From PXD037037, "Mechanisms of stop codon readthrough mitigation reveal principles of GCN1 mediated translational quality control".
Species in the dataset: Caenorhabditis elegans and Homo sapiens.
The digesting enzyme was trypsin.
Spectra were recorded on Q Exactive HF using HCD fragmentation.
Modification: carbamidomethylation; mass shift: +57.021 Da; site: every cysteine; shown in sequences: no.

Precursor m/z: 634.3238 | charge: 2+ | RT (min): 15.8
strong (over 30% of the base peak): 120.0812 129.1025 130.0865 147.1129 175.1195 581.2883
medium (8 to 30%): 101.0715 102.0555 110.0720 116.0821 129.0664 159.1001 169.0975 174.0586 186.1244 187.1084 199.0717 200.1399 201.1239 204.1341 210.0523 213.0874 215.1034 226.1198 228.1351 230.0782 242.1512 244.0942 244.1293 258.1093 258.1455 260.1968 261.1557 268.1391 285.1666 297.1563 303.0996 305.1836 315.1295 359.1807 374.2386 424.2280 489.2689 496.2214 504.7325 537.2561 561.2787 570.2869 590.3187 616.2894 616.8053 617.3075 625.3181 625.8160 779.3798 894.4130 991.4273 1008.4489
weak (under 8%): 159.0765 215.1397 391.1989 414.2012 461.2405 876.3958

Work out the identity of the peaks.
101.0715: a(1)
102.0555: imm E
110.0720: imm H
129.1025: y(1)-H2O
130.0865: y(1)-NH3
147.1129: y(1)
260.1968: y(2)
268.1391: b(2)-NH3
285.1666: b(2)
374.2386: y(3)
489.2689: y(4)
496.2214: b(8)-NH3 2+
504.7325: b(8) 2+
537.2561: b(4)
561.2787: b(9) 2+
570.2869: y(9) 2+
625.3181: precursor-H2O 2+
625.8160: precursor-NH3 2+
779.3798: b(6)
876.3958: b(7)-H2O
894.4130: b(7)
991.4273: b(8)-NH3
1008.4489: b(8)

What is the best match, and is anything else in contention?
{"QRHDLEN(deam)NLK": "highly likely, 90%", "QRHDLENN(deam)LK": "less likely, 5%"}
Positional isomers that this scan does not fully resolve.

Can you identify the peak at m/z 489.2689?
m/z 489.2689 is labelled y(4), which refers to the last 4 residues (NNLK), charge 1+.

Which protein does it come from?
Myosin-4 (unc-54, P02566, Caenorhabditis elegans), residues 1081 to 1090.

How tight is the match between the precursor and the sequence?
A theoretical m/z of 634.3231 puts the error at +1.1 ppm.